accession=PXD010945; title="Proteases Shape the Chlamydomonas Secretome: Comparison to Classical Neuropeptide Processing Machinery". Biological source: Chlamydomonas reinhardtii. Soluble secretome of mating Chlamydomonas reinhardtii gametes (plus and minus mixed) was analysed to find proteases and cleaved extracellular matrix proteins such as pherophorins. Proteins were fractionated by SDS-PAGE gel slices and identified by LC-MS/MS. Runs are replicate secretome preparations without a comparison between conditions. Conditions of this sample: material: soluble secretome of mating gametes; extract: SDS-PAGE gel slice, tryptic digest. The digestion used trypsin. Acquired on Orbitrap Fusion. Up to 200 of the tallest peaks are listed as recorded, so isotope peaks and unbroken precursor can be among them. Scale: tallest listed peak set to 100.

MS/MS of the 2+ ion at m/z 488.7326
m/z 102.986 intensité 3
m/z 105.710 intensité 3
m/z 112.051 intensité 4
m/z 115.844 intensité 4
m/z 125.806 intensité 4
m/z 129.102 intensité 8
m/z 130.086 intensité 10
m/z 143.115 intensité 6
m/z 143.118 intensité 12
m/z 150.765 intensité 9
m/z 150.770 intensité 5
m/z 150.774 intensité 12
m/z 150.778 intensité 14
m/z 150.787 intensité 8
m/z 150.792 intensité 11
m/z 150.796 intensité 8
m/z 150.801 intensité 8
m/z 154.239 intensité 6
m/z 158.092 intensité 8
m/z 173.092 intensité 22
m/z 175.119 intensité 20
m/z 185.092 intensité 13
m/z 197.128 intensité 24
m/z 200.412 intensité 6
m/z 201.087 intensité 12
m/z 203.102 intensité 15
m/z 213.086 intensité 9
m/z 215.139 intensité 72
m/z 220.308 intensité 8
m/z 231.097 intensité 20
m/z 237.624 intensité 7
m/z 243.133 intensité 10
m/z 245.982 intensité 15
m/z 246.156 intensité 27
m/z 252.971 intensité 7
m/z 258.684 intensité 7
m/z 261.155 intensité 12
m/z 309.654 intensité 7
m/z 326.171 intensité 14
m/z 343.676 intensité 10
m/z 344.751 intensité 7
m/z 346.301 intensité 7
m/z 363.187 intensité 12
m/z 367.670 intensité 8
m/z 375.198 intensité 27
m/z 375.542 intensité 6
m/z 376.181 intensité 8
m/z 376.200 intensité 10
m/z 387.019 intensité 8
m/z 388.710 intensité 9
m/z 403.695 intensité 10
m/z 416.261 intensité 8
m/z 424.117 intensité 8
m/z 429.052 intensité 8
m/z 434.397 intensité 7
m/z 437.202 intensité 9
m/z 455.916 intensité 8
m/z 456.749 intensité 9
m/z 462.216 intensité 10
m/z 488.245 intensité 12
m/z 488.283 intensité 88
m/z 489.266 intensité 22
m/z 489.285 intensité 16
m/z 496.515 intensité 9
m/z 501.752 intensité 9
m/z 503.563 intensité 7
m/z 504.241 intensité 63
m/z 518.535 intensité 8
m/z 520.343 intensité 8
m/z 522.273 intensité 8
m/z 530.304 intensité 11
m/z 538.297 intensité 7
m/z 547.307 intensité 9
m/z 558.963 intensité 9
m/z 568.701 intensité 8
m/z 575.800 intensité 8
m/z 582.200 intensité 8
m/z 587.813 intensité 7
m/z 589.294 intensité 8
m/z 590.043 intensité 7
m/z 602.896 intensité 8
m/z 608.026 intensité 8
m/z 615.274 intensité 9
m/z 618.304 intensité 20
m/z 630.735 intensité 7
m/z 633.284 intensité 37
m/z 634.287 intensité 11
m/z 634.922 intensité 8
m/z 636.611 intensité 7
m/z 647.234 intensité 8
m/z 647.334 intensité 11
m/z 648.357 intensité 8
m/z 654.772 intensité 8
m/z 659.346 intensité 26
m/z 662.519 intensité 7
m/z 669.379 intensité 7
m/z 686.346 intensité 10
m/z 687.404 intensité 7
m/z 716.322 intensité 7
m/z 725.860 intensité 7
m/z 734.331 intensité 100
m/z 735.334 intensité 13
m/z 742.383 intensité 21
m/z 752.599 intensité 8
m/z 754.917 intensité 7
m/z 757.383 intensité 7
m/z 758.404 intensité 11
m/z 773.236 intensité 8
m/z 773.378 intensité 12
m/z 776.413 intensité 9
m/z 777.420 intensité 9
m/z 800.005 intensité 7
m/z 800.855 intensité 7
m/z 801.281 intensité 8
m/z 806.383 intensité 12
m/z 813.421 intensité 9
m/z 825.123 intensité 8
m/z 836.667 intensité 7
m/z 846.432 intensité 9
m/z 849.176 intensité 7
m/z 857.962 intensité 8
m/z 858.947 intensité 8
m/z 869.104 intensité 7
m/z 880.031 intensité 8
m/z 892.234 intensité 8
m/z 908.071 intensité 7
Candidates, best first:
- ELTEEEAR	99%
Modifications: none; Formula: C39H65N11O18; Matched intensity: 28%; Cleavages seen: 6 of 7; Protein: Outer dynein arm protein 1 (ODA1, A8JF70); Stretches of unproven order: E1-L2
Peak labels: 734.33 y6; 215.14 a2; 504.24 y4; 633.28 y5; 246.16 y2; 375.20 y3; 175.12 y1; 326.17 b3-H2O; 735.33 y6 isotope; 634.29 y5 isotope; 243.13 b2; 376.20 y3 isotope; 615.27 y5-H2O; 158.09 y1-NH3; 367.67 y6(2+); 716.32 y6-H2O
Likely also present: VAM(+15.99)ENLQR/2 at m/z 488.75, with 416.26 y3; 530.30 y4; 659.35 y5; 806.38 y6